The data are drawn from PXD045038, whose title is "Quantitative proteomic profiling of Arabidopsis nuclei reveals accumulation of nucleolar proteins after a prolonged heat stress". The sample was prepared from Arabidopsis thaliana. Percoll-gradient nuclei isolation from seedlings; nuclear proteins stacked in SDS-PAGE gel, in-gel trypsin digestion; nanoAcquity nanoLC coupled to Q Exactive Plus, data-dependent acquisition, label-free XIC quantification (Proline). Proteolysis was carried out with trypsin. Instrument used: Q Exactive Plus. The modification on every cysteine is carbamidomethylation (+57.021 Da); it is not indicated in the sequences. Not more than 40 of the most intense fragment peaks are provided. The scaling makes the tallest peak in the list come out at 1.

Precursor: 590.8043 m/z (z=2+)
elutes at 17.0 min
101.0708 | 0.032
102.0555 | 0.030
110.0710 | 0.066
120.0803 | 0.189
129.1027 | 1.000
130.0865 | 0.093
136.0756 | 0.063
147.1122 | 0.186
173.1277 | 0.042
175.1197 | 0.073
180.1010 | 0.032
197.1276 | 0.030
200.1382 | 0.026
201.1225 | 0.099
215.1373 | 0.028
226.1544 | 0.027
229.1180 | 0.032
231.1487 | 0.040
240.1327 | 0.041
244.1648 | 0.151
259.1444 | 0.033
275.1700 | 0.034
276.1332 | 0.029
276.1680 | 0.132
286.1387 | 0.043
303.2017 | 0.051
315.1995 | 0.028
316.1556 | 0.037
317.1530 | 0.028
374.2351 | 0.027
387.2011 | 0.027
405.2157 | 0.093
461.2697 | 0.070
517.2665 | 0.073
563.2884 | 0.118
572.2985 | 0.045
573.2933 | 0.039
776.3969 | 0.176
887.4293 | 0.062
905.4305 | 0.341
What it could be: {"FKEWESAGVK": "99%"}
Mods: none; Calculated mass: 1179.5924 Da; Precursor mass error: +1.4 ppm; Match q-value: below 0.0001; Species: Arabidopsis thaliana; Residues the ladder does not order: W4-E5, G8-V9
What each peak is:
102.06,Imm-E
120.08,Imm-F
129.10,y1-18
130.09,y1-17
147.11,y1
259.14,b2-17
276.17,b2
303.20,y3
374.24,y4
387.20,b3-18
405.22,b3
461.27,y5
517.27,y9^2+
572.30,y6-18
776.40,y7
887.43,y8-18
905.43,y8